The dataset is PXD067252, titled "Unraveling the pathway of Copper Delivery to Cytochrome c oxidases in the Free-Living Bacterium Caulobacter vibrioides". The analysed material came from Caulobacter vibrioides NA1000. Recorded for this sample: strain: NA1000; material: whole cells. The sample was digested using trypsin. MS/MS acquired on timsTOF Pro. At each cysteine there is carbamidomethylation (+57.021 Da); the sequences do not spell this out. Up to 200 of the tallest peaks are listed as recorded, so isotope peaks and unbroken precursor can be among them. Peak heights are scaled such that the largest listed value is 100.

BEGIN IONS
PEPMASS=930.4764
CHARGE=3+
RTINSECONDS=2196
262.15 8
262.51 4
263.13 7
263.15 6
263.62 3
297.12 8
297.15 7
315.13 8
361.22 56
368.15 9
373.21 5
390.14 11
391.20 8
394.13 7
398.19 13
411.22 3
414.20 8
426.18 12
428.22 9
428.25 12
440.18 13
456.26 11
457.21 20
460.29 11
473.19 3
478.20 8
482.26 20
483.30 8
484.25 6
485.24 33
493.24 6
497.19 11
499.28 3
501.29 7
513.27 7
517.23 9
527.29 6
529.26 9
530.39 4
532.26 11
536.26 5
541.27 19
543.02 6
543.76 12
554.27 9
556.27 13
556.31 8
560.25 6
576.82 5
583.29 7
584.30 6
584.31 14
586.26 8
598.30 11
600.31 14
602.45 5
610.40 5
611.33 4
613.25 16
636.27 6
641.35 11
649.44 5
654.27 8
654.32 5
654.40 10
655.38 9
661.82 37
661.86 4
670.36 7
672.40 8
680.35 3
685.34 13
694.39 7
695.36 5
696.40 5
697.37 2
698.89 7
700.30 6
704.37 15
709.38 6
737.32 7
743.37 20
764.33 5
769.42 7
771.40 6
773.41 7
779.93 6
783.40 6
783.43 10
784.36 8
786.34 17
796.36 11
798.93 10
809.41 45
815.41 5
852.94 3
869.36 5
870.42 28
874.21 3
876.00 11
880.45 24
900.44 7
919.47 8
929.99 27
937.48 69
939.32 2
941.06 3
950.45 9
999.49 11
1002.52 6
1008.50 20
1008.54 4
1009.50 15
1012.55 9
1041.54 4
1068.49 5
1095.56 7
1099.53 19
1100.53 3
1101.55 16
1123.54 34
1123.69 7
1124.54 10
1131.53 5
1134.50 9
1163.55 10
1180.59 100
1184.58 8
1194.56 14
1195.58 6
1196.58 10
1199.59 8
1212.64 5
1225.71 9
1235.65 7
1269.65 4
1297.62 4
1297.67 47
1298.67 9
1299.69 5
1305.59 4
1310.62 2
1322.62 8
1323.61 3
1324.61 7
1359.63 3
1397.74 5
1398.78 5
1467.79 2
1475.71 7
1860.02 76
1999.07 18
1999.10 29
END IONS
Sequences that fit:
- VIGGEATGGAGQTVVVAQADAGADYAVVSR (confident)
Modified residues: none
Molecular formula: C118H193N35O43
Theoretical neutral mass: 2788.3992 Da
Precursor error: +2.9 ppm
Observed mass: 2788.407 Da
Stretches of unproven order: V1-A6, T7-G8, G9-G11, Q12-T13, V16-A17, Y25-A26, S29-R30
Fragment matches: y2 (262.15) | y3 (361.22) | y4 (460.29) | y6 (694.39) | y7 (809.41) | y8 (880.45) | y9 (937.48) | y10 (1008.50) | y11 (1123.54) | y12 (1194.56) | y13 (1322.62) | y13^2+ (661.82) | b6 (527.29) | b8 (685.34) | b11 (870.42) | b13 (1099.53) | b15 (1297.67) | b17 (1467.79) | y9-18 (919.47) | y13-17 (1305.59) | y15-17 (1475.71) | b14-18 (1180.59) | int QAD (315.13) | int QTVV (428.25) | y10 isotope (1009.50) | b13 isotope (1100.53) | y11 isotope (1124.54) | b15 isotope (1298.67)